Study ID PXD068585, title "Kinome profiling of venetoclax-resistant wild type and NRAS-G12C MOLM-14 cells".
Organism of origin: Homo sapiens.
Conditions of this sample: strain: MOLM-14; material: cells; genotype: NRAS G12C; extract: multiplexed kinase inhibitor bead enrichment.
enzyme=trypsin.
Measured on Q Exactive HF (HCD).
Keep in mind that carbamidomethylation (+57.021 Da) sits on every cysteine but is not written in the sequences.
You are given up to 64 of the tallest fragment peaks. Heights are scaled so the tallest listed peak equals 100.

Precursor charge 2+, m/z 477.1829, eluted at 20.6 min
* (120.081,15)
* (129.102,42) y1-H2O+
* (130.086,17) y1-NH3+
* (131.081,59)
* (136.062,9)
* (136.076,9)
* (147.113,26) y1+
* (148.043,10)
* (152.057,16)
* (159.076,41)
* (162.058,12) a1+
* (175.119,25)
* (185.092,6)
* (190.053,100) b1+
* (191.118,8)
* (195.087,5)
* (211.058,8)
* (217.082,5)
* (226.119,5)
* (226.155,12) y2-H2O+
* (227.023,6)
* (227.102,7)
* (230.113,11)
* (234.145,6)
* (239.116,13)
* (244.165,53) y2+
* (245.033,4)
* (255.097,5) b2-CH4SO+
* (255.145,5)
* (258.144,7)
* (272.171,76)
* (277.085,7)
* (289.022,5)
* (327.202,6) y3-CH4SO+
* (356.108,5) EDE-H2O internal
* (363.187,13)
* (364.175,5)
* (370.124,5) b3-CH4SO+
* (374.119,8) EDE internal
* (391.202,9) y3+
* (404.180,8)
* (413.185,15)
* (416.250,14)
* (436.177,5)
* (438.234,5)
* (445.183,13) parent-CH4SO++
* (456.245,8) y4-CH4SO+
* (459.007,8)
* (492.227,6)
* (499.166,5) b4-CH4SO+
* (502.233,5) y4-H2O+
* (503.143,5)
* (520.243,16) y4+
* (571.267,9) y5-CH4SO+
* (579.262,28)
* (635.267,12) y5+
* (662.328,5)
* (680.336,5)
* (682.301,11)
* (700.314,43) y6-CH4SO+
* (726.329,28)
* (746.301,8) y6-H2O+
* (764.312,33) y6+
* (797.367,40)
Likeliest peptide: [Acetyl]-M[Oxidation]EDEM[Oxidation]PK - 99%
PTMs: acetylation on the N-terminus, oxidation on M1 and oxidation on M5
Elemental formula: C37H60N8O17S2
Precursor error: -0.6 ppm
Share of listed intensity explained: 44%
Backbone bonds with an ion: 6 of 6
Neutral mass: 952.351 Da